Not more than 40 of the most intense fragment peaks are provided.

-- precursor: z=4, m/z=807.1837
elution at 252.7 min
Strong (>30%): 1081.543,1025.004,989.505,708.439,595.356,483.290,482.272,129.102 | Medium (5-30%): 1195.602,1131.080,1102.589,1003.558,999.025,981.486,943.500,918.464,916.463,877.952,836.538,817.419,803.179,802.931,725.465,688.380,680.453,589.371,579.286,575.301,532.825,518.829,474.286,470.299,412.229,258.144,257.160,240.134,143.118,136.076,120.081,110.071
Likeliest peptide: RLPDLIKEVLSMDDEIQKLATELYHQK
Certainty: confident, 99%
PTMs: none
Theoretical neutral mass: 3224.7115 Da
Mass error: -1.8 ppm
Cleavages seen: 16 of 26
Organism: Homo sapiens
Neutral mass: 3224.706 Da
Stretches of unproven order: R1-D4, M12-E15, I16-K18, H25-K27
Ion assignments: H immonium (110.071) | y1-H2O (129.102) | Y immonium (136.076) | y2-H2O (257.160) | y2-NH3 (258.144) | y3 (412.229) | internal DLIK (470.299) | b8-H2O++ (474.286) | b4 (482.272) | b8++ (483.290) | b9++ (532.825) | y4 (575.301) | b10++ (589.371) | b5 (595.356) | y5 (688.380) | b6 (708.439) | parent-NH3++++ (802.931) | parent-NH3++++ 13C (803.179) | y6 (817.419) | b7 (836.538) | b15++ (877.952) | y7 (918.464) | y16++ (981.486) | y8 (989.505) | y17++ (1025.004) | y18++ (1081.543) | y9 (1102.589) | y19++ (1131.080) | y20++ (1195.602)

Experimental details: The sample analysed here came from Homo sapiens. Conditions of this sample: material: cell line; strain: OVCA433. Peptides were produced with trypsin as the protease. For these spectra the fragmentation method was HCD.